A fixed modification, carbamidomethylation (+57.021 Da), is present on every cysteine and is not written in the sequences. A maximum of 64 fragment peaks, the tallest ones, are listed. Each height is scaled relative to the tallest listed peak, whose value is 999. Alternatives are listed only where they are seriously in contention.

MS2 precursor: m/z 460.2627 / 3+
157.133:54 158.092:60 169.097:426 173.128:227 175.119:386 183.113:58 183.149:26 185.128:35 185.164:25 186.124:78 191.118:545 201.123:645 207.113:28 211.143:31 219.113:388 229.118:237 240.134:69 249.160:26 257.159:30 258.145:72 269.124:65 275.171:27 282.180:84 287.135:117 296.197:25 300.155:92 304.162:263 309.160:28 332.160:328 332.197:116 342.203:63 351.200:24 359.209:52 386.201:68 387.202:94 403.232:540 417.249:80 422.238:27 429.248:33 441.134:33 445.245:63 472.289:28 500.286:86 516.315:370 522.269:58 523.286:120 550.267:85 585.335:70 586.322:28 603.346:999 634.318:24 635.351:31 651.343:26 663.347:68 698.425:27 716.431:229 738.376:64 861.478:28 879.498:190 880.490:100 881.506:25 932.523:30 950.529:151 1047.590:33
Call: AFLPAYLSLVER [0.99]
Modified residues: none
Calculated monoisotopic mass: 1377.7656 Da
Source protein: coproporphyrinogen oxidase (hemF, Q5LMB0)
Observed mass: 1377.766 Da
Order not fixed by the main ion series: A1-F2
Interpreted peaks:
y1-NH3 158.09
internal PA 169.10
internal LS-CO 173.13
y1 175.12
internal LS-H2O 183.11
internal LP-CO 183.15
a2 191.12
internal LS 201.12
internal LP 211.14
b2 219.11
internal VE 229.12
internal LPA 282.18
y2-NH3 287.14
y2 304.16
internal PAY 332.16
b3 332.20
internal LVE 342.20
y3-NH3 386.20
y3 403.23
b4 429.25
internal LPAY 445.25
a5 472.29
b5 500.29
y4 516.32
y5-H2O 585.34
y5-NH3 586.32
y5 603.35
a6 635.35
b6 663.35
y6-H2O 698.43
y6 716.43
y7-H2O 861.48
y7 879.50
y8-H2O 932.52
y8 950.53
y9 1047.59

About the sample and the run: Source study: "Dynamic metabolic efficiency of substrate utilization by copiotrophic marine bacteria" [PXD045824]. Species in the dataset: Alteromonas macleodii and Ruegeria pomeroyi DSS-3. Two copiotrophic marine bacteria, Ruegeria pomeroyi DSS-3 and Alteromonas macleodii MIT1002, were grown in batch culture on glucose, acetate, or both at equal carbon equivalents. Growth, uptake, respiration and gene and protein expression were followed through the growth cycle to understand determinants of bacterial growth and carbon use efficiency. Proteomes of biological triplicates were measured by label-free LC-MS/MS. Recorded for this sample: strain: DSS-3; material: cells; medium: glucose + acetate. Proteins were subjected to digestion with trypsin. Instrument: Orbitrap Fusion.